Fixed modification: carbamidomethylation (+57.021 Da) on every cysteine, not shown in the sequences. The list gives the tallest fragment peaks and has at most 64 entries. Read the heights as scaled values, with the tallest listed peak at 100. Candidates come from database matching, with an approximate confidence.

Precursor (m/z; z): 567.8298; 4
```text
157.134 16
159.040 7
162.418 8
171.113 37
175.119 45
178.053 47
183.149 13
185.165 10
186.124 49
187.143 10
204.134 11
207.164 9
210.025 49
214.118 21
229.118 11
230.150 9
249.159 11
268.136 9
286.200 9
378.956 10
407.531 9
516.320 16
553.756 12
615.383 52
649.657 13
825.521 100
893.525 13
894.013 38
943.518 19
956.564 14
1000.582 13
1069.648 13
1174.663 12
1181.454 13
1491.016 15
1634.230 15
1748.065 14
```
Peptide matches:
  VAVNVEETKTKLMPIVEIVR, 0.90
PTMs: none
Molecular formula: C101H178N26O30S
Theoretical neutral mass: 2267.2923 Da
Explained intensity: 37%
Bond coverage: 8 of 19
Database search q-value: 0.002
Precursor neutral mass: 2267.290 Da
Order not fixed by the main ion series: V1-A2, V3-V5, E6-K11, P14-I15, E17-V19
Fragment annotation: 171.113: b2+, 175.119: y1+, 516.320: y4+, 615.383: y5+, 825.521: y7+, 893.525: y15++, 956.564: y8+, 1069.648: y9+

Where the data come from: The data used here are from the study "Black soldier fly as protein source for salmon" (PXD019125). The sample is from Salmo salar. The sample: material: skin mucus; time: 7 weeks of feeding. Proteins were cut into peptides with trypsin. Fragmentation was carried out by HCD, with Q Exactive as the instrument.